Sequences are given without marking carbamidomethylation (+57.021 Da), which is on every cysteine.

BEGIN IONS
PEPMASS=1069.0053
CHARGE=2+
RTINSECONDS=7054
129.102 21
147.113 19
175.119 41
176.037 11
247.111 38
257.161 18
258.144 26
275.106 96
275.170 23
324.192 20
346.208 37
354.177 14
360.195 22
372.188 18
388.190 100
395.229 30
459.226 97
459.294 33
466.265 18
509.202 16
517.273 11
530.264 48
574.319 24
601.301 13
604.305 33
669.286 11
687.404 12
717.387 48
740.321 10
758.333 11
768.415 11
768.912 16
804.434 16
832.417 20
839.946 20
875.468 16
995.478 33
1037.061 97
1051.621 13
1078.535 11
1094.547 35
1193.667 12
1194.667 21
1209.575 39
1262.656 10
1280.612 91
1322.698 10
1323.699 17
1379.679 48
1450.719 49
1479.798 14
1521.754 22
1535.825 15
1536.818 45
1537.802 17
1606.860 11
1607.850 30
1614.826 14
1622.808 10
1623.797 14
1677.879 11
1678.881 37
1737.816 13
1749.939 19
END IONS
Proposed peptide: GTGGVDT[+27.9949]AAVADVYDISNIDR
Estimated probability: 0.45
Other contenders: GT[+27.9949]GGVDTAAVADVYDISNIDR (0.15)
Fragment matches (best match): 175.119 -> y1, 517.273 -> y4, 604.305 -> y5, 717.387 -> y6, 832.417 -> y7, 995.478 -> y8, 1094.547 -> y9, 1209.575 -> y10, 1280.612 -> y11, 1379.679 -> y12, 1450.719 -> y13, 1521.754 -> y14, 372.188 -> b5, 758.333 -> b9, 354.177 -> b5-H2O, 669.286 -> b8-H2O, 740.321 -> b9-H2O

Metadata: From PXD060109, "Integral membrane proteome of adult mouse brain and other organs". Sample source (organism): Mus musculus. The proteins had been digested by trypsin.